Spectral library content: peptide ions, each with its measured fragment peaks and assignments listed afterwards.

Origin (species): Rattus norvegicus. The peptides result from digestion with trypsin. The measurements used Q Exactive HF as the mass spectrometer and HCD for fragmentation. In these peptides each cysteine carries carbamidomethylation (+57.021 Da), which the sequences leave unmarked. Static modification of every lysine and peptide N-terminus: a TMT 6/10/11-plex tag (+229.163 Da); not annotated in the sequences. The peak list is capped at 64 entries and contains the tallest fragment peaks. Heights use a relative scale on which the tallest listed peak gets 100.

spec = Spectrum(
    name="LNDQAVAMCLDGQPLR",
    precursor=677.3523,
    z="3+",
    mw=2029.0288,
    peak_list=[(104.05, 17, "immonium M"), (110.07, 12), (120.08, 15), (133.04, 22, "immonium C(cam)"), (136.08, 6), (149.07, 7), (175.09, 5), (175.12, 38, "y1"), (230.17, 27, "intact tag"), (238.12, 5), (245.10, 7), (246.13, 12, "CL-CO internal"), (248.18, 23), (274.12, 5, "CL internal"), (292.08, 5, "MC internal"), (295.18, 7), (301.21, 5), (304.29, 6), (329.24, 9), (343.25, 7, "b1"), (350.70, 16), (368.23, 16, "y3-NH3"), (371.16, 13), (376.28, 20), (385.26, 41, "y3"), (386.21, 27), (389.15, 7, "CLD internal"), (402.25, 7), (435.75, 15), (442.33, 12), (457.30, 5, "b2"), (471.27, 5), (505.32, 10), (555.41, 13), (562.38, 11), (564.30, 10), (570.34, 58, "y5"), (572.33, 25, "b3"), (589.35, 11), (624.43, 9), (642.37, 7), (642.44, 9), (649.39, 12), (672.39, 7, "a4"), (685.36, 44, "y6"), (695.47, 11), (700.38, 42, "b4"), (713.48, 21), (743.42, 10), (744.39, 7), (757.41, 12), (771.42, 100, "b5"), (798.45, 37, "y7"), (852.36, 5), (870.49, 38, "b6"), (913.51, 7), (941.53, 43, "b7"), (952.51, 9), (958.48, 40, "y8"), (1072.56, 12), (1089.53, 30, "y9"), (1160.56, 29, "y10"), (1196.64, 8), (1198.63, 7)]
)
Estimated confidence: near certain, 99%

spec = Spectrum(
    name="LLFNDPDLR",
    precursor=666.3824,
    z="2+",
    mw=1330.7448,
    peak_list=[(101.07, 6), (102.06, 7), (110.07, 32), (120.08, 17, "immonium F"), (133.04, 8), (136.08, 40), (146.06, 6), (156.08, 9), (158.09, 6, "y1-NH3"), (171.11, 5), (175.12, 34, "y1"), (213.09, 6), (216.92, 26), (216.94, 19), (230.17, 58, "intact tag"), (233.09, 9), (248.18, 16), (250.12, 51), (252.15, 5), (261.09, 13), (271.18, 7, "y2-NH3"), (278.11, 92), (278.15, 6), (284.20, 6), (288.20, 100, "y2"), (289.16, 17), (295.15, 6), (296.16, 6), (304.30, 8), (315.26, 8, "a1"), (318.11, 10), (334.18, 7), (335.14, 90), (343.25, 22, "b1"), (376.28, 56), (403.20, 6), (420.23, 7), (431.20, 7), (448.22, 12), (456.34, 14, "b2"), (500.28, 46, "y4"), (523.35, 34), (537.30, 7), (565.31, 6), (603.41, 6, "b3"), (605.32, 6), (623.33, 5), (648.33, 9), (683.38, 37), (717.45, 5, "b4"), (769.40, 6), (770.41, 94), (832.48, 44, "b5"), (865.49, 6), (883.49, 50), (996.58, 6), (997.57, 6), (1042.61, 6), (1044.56, 18, "b7"), (1053.60, 26), (1102.60, 6), (1173.65, 7), (1174.64, 12), (1175.65, 15)]
)
Estimated confidence: near certain, 99%

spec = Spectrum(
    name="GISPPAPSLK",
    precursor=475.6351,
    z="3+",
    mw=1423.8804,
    peak_list=[(110.07, 100), (112.09, 4), (116.07, 4), (120.08, 14), (136.08, 8), (157.10, 11, "SP-CO internal"), (158.09, 7), (167.08, 4, "SP-H2O internal"), (173.15, 5), (175.12, 22), (175.16, 5), (185.09, 13, "SP internal"), (223.16, 6), (230.17, 53, "intact tag"), (245.13, 5), (248.18, 23), (266.15, 5, "PPA internal"), (278.69, 12), (283.68, 12), (287.19, 4, "b1"), (292.68, 12), (313.21, 26), (325.70, 4), (337.23, 26, "y4++"), (343.25, 8), (372.28, 7, "a2"), (376.28, 65, "y1"), (400.28, 14, "b2"), (433.30, 4), (442.32, 4), (448.28, 6), (466.30, 8), (469.30, 43, "b3-H2O"), (477.33, 4), (487.31, 78, "b3"), (489.36, 31, "y2"), (490.37, 6), (494.28, 10), (522.37, 6), (556.37, 5), (558.38, 5, "y3-H2O"), (576.39, 54, "y3"), (586.38, 12), (588.38, 6), (589.38, 8), (607.35, 4), (633.41, 6), (634.42, 7), (635.40, 5), (641.35, 18), (655.44, 7, "y4-H2O"), (673.45, 48, "y4"), (688.45, 6), (700.39, 6), (710.37, 11), (720.43, 4), (724.46, 21, "a6"), (728.38, 30), (744.48, 7, "y5"), (752.45, 30, "b6"), (775.48, 5), (791.47, 10), (792.48, 13), (794.48, 13)]
)
Estimated confidence: near certain, 99%

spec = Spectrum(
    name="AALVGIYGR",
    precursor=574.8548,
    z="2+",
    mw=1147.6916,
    peak_list=[(101.07, 9), (102.06, 9), (110.07, 93), (112.09, 18, "immonium R-NH3"), (116.07, 7), (120.08, 27), (136.08, 56, "immonium Y"), (158.09, 25, "y1-NH3"), (175.12, 69, "y1"), (188.16, 7), (215.11, 18, "y2-NH3"), (216.72, 10), (216.74, 10), (216.84, 8), (230.17, 100, "intact tag"), (232.14, 11, "y2"), (248.18, 62), (263.14, 7), (273.21, 9, "a1"), (301.21, 13, "b1"), (343.25, 14), (346.18, 10), (372.24, 12, "b2"), (376.28, 33), (378.18, 13, "y3-NH3"), (388.73, 8), (415.25, 16), (456.34, 10), (471.32, 16), (485.33, 13, "b3"), (514.32, 18), (531.35, 8), (542.38, 9), (546.31, 23), (555.41, 9), (557.35, 13), (560.84, 16), (565.31, 10, "y5"), (565.83, 16), (567.35, 8), (570.38, 15), (584.40, 8, "b4"), (585.36, 10), (636.36, 9), (641.43, 29, "b5"), (652.31, 7), (664.37, 8, "y6"), (665.39, 8), (690.36, 8), (691.36, 19), (728.38, 11), (748.42, 8), (754.51, 16, "b6"), (777.47, 8, "y7"), (782.46, 10), (783.96, 10), (804.45, 8), (848.50, 13, "y8"), (917.55, 11), (919.52, 15), (974.55, 13), (990.56, 29), (991.55, 64), (992.56, 66)]
)
Estimated confidence: near certain, 99%